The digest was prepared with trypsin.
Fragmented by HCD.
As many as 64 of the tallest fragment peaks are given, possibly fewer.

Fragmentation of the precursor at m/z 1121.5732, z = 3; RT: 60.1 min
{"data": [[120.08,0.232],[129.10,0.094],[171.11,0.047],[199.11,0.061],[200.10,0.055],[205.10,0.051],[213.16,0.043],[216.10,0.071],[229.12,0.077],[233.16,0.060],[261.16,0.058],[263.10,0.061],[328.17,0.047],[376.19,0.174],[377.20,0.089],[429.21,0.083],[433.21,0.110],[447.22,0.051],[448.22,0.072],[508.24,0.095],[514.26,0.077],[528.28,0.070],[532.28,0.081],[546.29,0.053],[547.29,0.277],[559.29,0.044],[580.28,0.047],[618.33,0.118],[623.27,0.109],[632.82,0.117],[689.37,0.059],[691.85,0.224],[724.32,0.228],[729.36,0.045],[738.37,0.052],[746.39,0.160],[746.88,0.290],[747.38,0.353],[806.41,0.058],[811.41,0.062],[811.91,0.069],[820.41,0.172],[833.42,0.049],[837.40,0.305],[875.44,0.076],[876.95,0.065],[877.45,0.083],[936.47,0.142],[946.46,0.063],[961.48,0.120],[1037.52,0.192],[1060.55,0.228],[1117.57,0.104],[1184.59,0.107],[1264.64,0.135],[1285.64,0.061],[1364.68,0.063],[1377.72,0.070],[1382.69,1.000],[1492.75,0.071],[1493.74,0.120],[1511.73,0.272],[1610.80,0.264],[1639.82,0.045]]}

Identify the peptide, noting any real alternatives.
KSTMVAQSQVGFIDFIVEPTFTVLTDMTEK (confidence 99%)

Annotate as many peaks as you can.
y3 at 377.20 | y4 at 508.24 | y5 at 623.27 | y6 at 724.32 | y7 at 837.40 | y8 at 936.47 | y9 at 1037.52 | y10 at 1184.59 | y11 at 1285.64 | y12 at 1382.69 | y12++ at 691.85 | y13 at 1511.73 | y14 at 1610.80 | b4 at 448.22 | b5 at 547.29 | b6 at 618.33 | b7 at 746.39 | b8 at 833.42 | b9 at 961.48 | b10 at 1060.55 | b11 at 1117.57 | b11++ at 559.29 | b12 at 1264.64 | b12++ at 632.82 | b13 at 1377.72 | b13++ at 689.37 | b14 at 1492.75 | b14++ at 746.88 | b15 at 1639.82 | b15++ at 820.41 | b16++ at 876.95 | y1-H2O at 129.10 | y12-H2O at 1364.68 | b2-NH3 at 199.11 | b7-NH3 at 729.36 | b14-NH3++ at 738.37 | b15-H2O++ at 811.41 | b15-NH3++ at 811.91 | internal-VA at 171.11 | internal-AQ at 200.10 | internal-GF at 205.10 | internal-IV at 213.16 | internal-QS at 216.10 | internal-ID at 229.12 | internal-FI-CO at 233.16 | internal-FI at 261.16 | internal-DF at 263.10 | internal-FID at 376.19 | internal-GFID at 433.21 | internal-PTFT at 447.22 | internal-PTFTV at 546.29 | F immonium at 120.08 | b14++ isotope at 747.38 | b16++ isotope at 877.45